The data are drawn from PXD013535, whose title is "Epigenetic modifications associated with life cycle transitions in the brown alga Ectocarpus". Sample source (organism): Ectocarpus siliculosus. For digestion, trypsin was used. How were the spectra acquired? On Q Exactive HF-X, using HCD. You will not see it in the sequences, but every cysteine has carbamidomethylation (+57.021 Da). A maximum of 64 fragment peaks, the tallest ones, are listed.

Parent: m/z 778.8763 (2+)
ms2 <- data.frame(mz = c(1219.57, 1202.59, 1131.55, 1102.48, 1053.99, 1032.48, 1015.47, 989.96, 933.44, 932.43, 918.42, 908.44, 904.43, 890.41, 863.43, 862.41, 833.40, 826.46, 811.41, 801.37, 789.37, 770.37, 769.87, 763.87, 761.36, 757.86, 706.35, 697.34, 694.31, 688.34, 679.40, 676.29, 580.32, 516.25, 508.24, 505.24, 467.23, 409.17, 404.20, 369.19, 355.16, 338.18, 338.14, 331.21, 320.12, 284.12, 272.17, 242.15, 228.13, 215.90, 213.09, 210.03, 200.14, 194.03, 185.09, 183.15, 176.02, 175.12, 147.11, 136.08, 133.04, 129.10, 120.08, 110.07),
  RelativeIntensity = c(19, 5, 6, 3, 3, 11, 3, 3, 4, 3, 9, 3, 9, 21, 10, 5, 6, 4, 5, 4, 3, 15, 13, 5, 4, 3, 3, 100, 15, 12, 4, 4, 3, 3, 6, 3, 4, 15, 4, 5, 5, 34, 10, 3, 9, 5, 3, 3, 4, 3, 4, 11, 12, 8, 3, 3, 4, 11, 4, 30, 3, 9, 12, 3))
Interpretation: SSYAVQARPSGDRY
How sure: high
Modified residues: none
Elemental formula: C66H101N21O23
Calculated mass: 1555.7379 Da
Error: +0.1 ppm
Cleavages seen: 6 of 13
Taxon: Ectocarpus siliculosus
Residues whose order the peaks leave open: S1-Y3, Q6-R8, P9-D12
Identified fragments:
- y2, 338.18
- y6, 694.31
- b3, 338.14
- b4, 409.17
- b5, 508.24
- b8, 863.43
- b12, 1219.57
- b13++, 688.34
- y8-NH3, 904.43
- y9-NH3, 1032.48
- y9-H2O++, 516.25
- y10-NH3, 1131.55
- y11-NH3, 1202.59
- b3-H2O, 320.12
- p-H2O++, 769.87
- p-NH3++, 770.37
- internal PS, 185.09
- internal VQ-CO, 200.14
- internal VQ, 228.13
- imm(Y), 136.08